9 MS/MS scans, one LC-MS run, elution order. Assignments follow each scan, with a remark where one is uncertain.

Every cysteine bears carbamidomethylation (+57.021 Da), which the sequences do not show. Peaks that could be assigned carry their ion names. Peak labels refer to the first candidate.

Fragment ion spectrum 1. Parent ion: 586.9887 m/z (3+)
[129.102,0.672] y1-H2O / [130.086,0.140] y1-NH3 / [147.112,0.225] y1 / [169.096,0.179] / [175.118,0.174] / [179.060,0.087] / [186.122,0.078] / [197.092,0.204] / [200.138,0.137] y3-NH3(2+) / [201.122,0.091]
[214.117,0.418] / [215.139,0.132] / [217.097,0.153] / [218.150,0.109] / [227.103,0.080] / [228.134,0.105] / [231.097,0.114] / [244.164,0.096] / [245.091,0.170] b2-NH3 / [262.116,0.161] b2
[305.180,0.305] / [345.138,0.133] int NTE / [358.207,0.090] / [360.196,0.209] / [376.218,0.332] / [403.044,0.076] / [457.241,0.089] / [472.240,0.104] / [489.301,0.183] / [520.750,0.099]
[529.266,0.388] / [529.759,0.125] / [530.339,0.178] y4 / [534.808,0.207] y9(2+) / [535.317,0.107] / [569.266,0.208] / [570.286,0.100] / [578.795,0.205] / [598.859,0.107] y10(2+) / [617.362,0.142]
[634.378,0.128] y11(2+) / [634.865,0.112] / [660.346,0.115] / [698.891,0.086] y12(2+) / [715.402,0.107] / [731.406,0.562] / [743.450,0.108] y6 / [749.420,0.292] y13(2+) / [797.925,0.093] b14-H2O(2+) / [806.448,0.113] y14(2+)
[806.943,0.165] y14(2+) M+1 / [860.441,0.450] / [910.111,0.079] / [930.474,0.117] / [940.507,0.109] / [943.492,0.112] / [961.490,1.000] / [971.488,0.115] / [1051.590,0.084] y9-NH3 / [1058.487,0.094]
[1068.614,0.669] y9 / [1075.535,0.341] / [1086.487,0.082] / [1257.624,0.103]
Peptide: FNTEAKPLN[Deamidated]NVNIRK
Match confidence: strong
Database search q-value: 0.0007; Organism: Bacillus atrophaeus; Residues the ladder does not order: P7-N9, N10-V11, N12-R14

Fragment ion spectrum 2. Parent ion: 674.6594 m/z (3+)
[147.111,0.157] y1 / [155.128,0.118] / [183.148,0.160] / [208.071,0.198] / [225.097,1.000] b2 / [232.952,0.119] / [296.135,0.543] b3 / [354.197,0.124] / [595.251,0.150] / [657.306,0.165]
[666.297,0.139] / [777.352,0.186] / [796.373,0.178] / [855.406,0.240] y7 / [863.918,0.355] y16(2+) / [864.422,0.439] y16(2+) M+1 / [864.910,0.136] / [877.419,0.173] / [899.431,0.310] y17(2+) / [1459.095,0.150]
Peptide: SHAPLAIGGFTDANEEKVK and a potassium ion in place of a proton (+37.956 Da), position not fixed by the fragments
Match confidence: weak

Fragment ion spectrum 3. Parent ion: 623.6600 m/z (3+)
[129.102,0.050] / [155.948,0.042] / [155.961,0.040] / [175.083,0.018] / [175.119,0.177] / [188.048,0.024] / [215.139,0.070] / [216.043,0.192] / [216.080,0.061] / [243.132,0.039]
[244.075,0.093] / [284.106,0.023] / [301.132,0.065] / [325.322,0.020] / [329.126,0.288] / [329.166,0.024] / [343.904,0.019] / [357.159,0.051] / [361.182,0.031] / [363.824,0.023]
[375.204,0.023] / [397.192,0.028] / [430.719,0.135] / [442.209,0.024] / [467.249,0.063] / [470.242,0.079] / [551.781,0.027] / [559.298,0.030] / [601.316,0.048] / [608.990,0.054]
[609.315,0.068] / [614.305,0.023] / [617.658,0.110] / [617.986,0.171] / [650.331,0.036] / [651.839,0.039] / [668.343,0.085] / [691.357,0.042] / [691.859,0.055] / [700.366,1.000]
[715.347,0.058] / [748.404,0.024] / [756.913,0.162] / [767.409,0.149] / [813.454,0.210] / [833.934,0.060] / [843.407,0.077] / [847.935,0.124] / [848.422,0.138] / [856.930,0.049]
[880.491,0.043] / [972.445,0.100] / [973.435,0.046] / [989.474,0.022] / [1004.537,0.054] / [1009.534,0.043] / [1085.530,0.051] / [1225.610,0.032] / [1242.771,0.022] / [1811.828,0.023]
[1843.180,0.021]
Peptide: unidentified

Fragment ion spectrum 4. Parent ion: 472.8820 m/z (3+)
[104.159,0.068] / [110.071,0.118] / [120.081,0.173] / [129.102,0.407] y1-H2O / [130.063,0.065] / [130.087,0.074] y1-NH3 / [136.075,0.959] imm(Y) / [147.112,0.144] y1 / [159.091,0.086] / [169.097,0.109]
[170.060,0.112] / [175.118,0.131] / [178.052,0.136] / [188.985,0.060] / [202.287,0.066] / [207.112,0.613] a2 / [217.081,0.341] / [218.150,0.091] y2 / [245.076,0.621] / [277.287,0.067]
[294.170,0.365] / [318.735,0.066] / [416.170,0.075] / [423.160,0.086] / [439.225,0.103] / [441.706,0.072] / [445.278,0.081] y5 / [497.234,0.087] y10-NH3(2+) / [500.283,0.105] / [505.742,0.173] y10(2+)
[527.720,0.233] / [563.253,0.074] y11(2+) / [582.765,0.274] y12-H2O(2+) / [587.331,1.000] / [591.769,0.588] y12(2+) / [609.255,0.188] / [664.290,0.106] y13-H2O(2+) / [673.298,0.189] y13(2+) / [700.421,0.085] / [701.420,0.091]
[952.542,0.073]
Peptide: AYGDDEALVGGIAK with a calcium ion in place of two protons (+37.947 Da) (unlocalised)
Match confidence: strong
Organism: Bacillus atrophaeus

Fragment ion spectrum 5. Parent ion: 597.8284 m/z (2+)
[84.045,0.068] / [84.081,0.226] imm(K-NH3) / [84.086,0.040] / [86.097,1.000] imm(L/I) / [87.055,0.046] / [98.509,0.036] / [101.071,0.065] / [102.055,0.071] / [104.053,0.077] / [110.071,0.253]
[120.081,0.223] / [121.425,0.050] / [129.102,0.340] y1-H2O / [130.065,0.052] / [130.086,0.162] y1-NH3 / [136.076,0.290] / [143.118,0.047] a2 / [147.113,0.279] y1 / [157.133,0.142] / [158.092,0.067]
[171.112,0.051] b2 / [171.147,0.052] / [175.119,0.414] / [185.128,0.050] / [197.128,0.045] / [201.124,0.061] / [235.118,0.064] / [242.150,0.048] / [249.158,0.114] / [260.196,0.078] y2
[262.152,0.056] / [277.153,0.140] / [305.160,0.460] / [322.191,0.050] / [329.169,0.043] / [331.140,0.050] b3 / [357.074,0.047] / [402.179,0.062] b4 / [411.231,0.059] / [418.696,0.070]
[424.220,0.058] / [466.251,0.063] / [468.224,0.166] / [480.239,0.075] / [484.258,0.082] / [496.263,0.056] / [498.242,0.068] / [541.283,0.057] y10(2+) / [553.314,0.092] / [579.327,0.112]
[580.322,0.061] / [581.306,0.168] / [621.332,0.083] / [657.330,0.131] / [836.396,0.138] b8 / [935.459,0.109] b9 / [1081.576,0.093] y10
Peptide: IGCAIAIDVLK and a sodium ion in place of a proton (+21.982 Da), position not fixed by the fragments
Match confidence: strong
Organism: Bacillus atrophaeus

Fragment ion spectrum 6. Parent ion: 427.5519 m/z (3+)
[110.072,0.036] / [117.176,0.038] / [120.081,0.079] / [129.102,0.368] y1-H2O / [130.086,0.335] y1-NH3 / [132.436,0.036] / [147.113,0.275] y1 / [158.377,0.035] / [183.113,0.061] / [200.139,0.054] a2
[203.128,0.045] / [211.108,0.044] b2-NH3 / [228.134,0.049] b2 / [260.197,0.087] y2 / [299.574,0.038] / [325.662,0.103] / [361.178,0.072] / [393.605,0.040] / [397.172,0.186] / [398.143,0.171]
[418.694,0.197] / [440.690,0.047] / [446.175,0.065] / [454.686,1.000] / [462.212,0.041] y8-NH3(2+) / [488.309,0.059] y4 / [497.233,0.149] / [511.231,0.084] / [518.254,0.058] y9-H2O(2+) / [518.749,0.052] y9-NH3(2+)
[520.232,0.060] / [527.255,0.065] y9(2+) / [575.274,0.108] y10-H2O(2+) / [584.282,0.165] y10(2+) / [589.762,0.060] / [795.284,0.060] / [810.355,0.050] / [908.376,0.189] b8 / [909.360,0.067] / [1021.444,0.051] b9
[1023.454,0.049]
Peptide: LNIIGEDDIIK with a calcium ion in place of two protons (+37.947 Da) (unlocalised)
Match confidence: strong
Organism: Bacillus atrophaeus

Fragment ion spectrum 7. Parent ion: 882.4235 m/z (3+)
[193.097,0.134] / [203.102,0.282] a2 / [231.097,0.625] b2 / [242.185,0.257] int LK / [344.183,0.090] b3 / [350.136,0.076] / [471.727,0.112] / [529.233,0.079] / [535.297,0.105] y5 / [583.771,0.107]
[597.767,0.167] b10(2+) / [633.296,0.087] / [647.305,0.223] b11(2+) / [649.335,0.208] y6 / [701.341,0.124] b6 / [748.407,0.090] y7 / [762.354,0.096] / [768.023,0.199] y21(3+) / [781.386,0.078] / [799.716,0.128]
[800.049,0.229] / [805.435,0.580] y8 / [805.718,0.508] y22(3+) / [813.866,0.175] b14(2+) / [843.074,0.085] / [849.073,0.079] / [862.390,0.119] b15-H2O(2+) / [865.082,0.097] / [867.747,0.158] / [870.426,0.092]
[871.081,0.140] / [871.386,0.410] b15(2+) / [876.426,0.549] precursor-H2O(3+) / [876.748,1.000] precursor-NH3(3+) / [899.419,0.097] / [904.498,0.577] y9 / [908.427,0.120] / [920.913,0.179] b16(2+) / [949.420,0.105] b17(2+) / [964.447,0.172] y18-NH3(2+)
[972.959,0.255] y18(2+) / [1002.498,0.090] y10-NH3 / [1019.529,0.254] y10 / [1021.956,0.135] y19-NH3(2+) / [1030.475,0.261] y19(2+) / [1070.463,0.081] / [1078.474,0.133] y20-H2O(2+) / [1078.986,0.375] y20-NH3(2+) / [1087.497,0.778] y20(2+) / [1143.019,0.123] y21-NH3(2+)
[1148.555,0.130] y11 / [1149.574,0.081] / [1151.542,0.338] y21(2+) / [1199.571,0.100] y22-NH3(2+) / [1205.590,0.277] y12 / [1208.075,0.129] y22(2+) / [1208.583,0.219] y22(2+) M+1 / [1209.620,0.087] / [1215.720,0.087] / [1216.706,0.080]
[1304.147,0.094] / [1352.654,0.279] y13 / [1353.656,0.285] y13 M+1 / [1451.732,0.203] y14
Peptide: TELKNDENVLVFGEDVGVNGGVFR, carrying a calcium ion in place of two protons (+37.947 Da) at an undetermined site
Match confidence: strong
Organism: Bacillus atrophaeus

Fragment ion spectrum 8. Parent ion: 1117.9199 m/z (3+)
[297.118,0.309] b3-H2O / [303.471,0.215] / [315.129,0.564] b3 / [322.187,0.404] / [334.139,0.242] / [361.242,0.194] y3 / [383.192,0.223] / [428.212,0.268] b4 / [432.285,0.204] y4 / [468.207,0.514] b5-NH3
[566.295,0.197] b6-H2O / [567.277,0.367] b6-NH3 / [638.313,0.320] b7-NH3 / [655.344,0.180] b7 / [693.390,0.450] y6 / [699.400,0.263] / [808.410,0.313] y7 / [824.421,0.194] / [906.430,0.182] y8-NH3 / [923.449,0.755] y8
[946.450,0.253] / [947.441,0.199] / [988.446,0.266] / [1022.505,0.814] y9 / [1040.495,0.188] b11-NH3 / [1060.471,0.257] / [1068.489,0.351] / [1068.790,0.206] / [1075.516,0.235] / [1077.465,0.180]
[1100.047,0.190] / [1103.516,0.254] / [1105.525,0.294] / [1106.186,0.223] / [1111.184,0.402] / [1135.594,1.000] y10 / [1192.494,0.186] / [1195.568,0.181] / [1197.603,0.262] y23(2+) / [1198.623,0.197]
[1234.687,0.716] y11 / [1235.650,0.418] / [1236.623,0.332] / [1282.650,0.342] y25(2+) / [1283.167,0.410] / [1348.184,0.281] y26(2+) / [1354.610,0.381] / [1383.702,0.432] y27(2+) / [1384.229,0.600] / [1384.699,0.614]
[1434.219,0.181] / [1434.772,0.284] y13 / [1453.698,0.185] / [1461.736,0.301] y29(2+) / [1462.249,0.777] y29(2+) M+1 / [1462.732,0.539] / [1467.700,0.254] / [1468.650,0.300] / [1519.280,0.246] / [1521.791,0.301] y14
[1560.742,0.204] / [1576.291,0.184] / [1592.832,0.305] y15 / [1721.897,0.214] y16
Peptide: QADIGVAMGITGTDVAKEASSLVLVDDNFATIK as its M+2 isotope
Match confidence: strong
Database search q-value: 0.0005; Organism: Bacillus atrophaeus; Residues the ladder does not order: Q1-D3, G5-V6, G9-I10, T11-K17, S21-L22, N28-F29, T31-K33

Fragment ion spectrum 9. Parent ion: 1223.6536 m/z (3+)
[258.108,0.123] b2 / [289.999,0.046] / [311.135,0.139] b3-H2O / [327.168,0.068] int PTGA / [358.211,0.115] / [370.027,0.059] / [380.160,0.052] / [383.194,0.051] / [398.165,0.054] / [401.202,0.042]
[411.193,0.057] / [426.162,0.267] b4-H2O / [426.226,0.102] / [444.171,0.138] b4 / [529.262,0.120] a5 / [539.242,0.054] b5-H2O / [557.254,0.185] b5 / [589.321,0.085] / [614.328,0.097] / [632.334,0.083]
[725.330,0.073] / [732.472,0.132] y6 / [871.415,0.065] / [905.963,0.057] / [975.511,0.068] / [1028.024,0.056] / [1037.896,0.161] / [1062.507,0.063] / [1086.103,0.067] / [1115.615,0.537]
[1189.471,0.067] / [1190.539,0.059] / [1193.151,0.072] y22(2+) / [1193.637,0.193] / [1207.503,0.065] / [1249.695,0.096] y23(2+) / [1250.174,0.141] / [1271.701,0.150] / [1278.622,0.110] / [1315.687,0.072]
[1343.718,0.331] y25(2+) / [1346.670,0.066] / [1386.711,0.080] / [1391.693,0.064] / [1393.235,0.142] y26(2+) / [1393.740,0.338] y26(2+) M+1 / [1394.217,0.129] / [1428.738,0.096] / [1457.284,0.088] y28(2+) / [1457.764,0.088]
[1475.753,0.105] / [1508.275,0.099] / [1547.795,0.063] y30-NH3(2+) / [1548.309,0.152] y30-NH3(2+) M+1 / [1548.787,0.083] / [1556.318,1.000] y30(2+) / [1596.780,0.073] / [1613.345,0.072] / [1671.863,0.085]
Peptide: EQADIPTGAVGMITNGLAAEEILQNGRADLIFIAR as its M+1 isotope
Match confidence: moderate
Competing matches: EQADIPTGAVGMITNGLAAEEILQN[Deamidated]GRADLIFIAR (very weak)
The extra dalton could be deamidation or an isotope peak.
Organism: Bacillus atrophaeus

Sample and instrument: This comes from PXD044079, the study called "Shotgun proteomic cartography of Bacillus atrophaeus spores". The origin of the sample is Bacillus atrophaeus ATCC 9372. Recorded for this sample: strain: ATCC 9372; material: spores; extract: SDS-PAGE single band, trypsin digest. The protein sample was treated with trypsin for digestion. Spectra were acquired on Q Exactive HF.